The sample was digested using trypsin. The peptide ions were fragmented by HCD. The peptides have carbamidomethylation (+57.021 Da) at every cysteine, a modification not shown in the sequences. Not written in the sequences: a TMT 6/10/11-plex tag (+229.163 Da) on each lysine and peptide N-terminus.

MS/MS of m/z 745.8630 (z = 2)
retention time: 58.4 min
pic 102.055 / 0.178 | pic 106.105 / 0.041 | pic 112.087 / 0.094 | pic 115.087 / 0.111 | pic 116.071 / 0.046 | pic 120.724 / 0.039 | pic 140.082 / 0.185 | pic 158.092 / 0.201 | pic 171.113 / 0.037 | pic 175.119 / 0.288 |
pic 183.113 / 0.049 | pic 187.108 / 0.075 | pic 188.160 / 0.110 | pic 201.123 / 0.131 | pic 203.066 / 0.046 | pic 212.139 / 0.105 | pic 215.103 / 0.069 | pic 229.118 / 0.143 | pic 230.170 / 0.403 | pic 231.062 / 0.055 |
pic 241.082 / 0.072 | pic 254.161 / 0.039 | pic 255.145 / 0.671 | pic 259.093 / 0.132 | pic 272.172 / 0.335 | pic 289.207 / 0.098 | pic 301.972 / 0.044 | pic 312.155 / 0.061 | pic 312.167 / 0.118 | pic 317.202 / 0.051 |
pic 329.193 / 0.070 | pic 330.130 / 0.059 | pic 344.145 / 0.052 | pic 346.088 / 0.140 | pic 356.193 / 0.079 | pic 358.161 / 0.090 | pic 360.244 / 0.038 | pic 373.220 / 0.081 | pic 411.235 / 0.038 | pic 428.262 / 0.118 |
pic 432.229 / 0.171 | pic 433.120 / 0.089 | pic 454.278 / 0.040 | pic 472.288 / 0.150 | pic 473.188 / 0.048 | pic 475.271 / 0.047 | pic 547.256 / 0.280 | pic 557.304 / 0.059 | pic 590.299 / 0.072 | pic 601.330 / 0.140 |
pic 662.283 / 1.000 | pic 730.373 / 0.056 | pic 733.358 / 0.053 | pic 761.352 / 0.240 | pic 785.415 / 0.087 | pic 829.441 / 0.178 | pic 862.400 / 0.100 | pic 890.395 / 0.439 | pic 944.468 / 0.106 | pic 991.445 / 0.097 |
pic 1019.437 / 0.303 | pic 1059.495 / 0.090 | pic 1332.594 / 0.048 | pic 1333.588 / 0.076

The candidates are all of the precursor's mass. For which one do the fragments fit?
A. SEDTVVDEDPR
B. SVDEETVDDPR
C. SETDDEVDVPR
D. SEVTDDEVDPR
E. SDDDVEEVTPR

E; SDDDVEEVTPR.

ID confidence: confident, 99%
Matched peaks:
  102.055 immonium E
  112.087 immonium R-NH3
  158.092 y1-NH3
  175.119 y1
  183.113 internal-VT-H2O
  187.108 internal-DV-CO
  201.123 internal-VT
  203.066 internal-DD-CO
  215.103 internal-DV
  229.118 internal-VE
  230.170 whole tag
  231.062 internal-DD
  241.082 internal-EE-H2O
  254.161 y2-H2O
  255.145 y2-NH3
  259.093 internal-EE
  272.172 y2
  289.207 a1
  317.202 b1
  330.130 internal-DDV
  344.145 internal-DVE
  346.088 internal-DDD
  356.193 y3-NH3
  358.161 internal-VEE
  373.220 y3
  432.229 b2
  454.278 y4-H2O
  472.288 y4
  473.188 internal-DVEE
  547.256 b3
  601.330 y5
  662.283 b4
  730.373 y6
  733.358 a5
  761.352 b5
  829.441 y7
  862.400 a6
  890.395 b6
  944.468 y8
  991.445 a7
  1019.437 b7
  1059.495 y9